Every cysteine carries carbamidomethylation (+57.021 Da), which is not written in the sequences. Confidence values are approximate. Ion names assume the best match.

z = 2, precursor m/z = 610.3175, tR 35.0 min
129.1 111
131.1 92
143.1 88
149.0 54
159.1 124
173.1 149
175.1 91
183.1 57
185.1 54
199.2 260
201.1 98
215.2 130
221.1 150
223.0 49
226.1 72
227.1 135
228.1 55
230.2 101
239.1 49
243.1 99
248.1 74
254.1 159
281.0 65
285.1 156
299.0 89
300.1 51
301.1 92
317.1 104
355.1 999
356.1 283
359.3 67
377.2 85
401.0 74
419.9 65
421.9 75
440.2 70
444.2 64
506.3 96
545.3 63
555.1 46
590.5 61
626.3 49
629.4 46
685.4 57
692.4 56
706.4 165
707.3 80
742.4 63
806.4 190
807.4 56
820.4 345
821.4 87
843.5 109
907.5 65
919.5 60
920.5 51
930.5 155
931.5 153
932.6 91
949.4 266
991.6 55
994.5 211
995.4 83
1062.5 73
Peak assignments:
ion	m/z
y1	175.1
y6	590.5
y8	806.4
y9	919.5
b2	159.1
b3	230.2
b4	301.1
a2	131.1
a11	930.5
y8 M+1	807.4
Top candidate: SAAAITDAVASSR, probability 0.90
Elemental formula: C49H86N16O20
Mass error: +0.0 ppm
Bonds covered: 6 of 12
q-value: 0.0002
Protein: Pyridoxal-dependent decarboxylase (MSMEI_3426, I7GBI6)
Organism: Mycolicibacterium smegmatis
Observed mass: 1218.620 Da

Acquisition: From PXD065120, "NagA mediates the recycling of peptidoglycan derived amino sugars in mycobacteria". The biological source of the sample is Mycolicibacterium smegmatis. Protein cleavage by trypsin. Data acquired on Orbitrap Fusion. Fragments were measured at unit resolution, so match them within 0.5 m/z.